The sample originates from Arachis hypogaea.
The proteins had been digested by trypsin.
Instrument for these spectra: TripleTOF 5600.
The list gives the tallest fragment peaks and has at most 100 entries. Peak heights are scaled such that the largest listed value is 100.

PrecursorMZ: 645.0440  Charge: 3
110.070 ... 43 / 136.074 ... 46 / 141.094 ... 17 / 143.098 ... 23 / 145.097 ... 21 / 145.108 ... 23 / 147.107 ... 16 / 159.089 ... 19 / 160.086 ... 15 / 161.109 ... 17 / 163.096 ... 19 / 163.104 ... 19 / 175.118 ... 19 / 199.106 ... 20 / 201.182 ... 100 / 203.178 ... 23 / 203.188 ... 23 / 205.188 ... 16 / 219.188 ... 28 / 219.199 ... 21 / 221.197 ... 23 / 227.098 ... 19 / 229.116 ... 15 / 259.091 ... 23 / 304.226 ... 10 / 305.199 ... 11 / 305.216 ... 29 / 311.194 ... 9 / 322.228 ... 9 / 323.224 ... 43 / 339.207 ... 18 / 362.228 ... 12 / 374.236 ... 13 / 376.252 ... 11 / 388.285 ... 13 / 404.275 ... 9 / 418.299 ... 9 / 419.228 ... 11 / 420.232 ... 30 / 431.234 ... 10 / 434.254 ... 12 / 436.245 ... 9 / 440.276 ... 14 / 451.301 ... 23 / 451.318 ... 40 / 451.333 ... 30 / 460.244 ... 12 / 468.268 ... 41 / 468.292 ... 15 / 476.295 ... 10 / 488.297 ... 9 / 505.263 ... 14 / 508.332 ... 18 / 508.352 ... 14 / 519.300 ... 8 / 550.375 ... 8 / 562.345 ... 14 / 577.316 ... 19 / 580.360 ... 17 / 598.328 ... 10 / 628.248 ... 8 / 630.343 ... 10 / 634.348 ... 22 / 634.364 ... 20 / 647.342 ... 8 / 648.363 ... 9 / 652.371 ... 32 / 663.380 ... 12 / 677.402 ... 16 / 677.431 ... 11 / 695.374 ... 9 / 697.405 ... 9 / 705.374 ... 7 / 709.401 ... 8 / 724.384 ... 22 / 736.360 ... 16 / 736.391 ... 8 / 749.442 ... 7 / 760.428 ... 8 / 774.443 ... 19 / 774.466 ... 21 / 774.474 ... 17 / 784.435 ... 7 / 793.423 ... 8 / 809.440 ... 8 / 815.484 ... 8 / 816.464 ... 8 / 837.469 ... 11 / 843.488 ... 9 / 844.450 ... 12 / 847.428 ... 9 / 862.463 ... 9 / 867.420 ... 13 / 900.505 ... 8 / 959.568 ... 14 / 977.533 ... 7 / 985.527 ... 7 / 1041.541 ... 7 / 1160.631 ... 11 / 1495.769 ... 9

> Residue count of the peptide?
It has 12 residues.

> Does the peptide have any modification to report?
Yes. To report: an iTRAQ 8-plex tag on the N-terminus and an iTRAQ 8-plex tag on K12.

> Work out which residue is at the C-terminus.
Lysine, i.e. K.

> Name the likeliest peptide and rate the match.
(+304.21)-YPSPPLVTPPEK(+304.21)
ID confidence: 99%

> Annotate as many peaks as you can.
451.318 [y1]; 580.360 [y2]; 677.402 [y3]; 339.207 [y3²⁺]; 774.466 [y4]; 468.268 [b1]; 652.371 [b3]; 959.568 [b6]; 562.345 [y2-H2O]; 634.348 [b3-H2O]; 440.276 [a1]; 136.074 [immonium Y]

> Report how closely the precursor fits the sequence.
The theoretical value, m/z 645.0467, yields a relative error of -4.1 ppm.

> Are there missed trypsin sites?
Zero missed sites.

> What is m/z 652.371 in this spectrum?
The ion b3 gives the peak at m/z 652.371; it corresponds to the first 3 residues (YPS), charge 1+.